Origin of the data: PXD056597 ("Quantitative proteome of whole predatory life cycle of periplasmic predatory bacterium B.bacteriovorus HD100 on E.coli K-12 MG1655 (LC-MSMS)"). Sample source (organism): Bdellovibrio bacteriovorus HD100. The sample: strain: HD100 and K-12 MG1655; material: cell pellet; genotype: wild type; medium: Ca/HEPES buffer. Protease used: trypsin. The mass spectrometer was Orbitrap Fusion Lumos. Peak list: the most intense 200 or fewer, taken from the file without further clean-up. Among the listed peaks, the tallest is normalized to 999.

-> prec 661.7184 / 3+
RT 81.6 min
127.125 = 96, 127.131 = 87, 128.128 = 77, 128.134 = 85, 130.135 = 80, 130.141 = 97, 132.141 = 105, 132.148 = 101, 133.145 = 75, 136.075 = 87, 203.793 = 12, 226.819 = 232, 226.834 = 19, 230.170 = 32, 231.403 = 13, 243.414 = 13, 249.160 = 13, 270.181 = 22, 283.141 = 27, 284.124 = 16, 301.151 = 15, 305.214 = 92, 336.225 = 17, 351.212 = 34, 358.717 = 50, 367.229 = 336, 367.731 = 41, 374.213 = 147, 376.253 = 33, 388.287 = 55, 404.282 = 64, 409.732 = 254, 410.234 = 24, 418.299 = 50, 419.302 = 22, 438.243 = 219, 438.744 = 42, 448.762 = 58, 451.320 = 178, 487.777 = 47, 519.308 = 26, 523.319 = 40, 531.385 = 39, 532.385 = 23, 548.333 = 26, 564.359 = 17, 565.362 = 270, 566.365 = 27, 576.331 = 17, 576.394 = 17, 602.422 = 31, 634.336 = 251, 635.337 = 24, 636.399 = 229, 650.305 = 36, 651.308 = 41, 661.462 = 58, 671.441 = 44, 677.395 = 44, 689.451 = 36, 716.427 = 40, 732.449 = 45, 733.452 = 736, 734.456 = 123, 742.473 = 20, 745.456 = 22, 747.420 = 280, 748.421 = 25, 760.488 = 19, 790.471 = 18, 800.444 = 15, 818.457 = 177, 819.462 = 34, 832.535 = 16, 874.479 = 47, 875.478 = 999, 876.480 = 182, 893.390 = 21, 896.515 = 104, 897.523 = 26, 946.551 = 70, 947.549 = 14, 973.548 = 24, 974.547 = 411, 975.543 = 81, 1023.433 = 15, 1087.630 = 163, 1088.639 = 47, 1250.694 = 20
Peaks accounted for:
127.125 → tag reporter
127.131 → tag reporter
128.128 → tag reporter
128.134 → tag reporter
130.135 → tag reporter
130.141 → tag reporter
132.141 → tag reporter
132.148 → tag reporter
133.145 → tag reporter
136.075 → imm. Y
270.181 → internal GVL
283.141 → internal PAN
305.214 → whole tag
358.717 → y4-NH3²⁺
367.229 → y4²⁺
367.731 → y4²⁺ isotope
404.282 → b1
448.762 → y5²⁺
451.320 → y1
519.308 → b2
548.333 → y2-NH3
565.362 → y2
566.365 → y2 isotope
634.336 → b3
635.337 → b3 isotope
636.399 → y3
716.427 → y4-NH3
733.452 → y4
734.456 → y4 isotope
747.420 → b4
748.421 → b4 isotope
800.444 → b5-H2O
818.457 → b5
819.462 → b5 isotope
875.478 → b6
876.480 → b6 isotope
896.515 → y5
897.523 → y5 isotope
946.551 → a7
947.549 → a7 isotope
974.547 → b7
975.543 → b7 isotope
1087.630 → b8
1088.639 → b8 isotope
1250.694 → b9
Likeliest peptide: [TMTpro]-VDDLAGVLYPANK[TMTpro] (prob. 99%)
Mods: a TMTpro tag on the N-terminus and a TMTpro tag on K13
Formula: C78[13C]14H149N17[15N]4O26
Precursor error: -0.0 ppm
Cleavages seen: 12 of 12
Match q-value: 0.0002
From protein: Putative exonuclease (Bd3140, Q6MIL5)
Species: Bdellovibrio bacteriovorus
Precursor neutral mass: 1982.133 Da
Order taken from the database: none